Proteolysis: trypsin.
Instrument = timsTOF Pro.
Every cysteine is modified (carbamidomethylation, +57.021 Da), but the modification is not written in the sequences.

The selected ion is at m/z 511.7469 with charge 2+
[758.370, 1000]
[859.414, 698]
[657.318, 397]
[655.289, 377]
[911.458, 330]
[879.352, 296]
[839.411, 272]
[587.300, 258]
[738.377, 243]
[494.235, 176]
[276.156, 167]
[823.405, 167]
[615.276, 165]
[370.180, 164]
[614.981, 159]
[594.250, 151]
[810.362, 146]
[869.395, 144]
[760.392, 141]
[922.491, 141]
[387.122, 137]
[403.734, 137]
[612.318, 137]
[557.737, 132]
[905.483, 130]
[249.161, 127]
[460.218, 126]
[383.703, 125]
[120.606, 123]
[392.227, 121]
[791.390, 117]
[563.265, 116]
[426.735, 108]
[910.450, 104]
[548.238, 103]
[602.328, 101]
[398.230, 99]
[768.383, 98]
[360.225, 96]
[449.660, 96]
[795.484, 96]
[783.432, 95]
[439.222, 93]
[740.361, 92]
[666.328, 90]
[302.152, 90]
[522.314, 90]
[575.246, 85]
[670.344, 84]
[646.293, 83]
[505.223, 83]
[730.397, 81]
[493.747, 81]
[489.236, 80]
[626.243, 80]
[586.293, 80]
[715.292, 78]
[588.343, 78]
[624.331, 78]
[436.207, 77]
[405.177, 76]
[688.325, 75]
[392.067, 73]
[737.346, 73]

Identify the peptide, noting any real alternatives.
YTTAFYEK [0.99]

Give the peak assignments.
ion	m/z
y6+	758.370
y7+	859.414
y5+	657.318
y2+	276.156
y3+	439.222
y6-H2O+	740.361
y4+	586.293

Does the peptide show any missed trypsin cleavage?
There are none.

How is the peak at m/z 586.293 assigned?
m/z 586.293: y4+, the last 4 residues (FYEK), charge 1+.

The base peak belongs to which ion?
That's y6+ at m/z 758.370, in other words the last 6 residues (TAFYEK), charge 1+.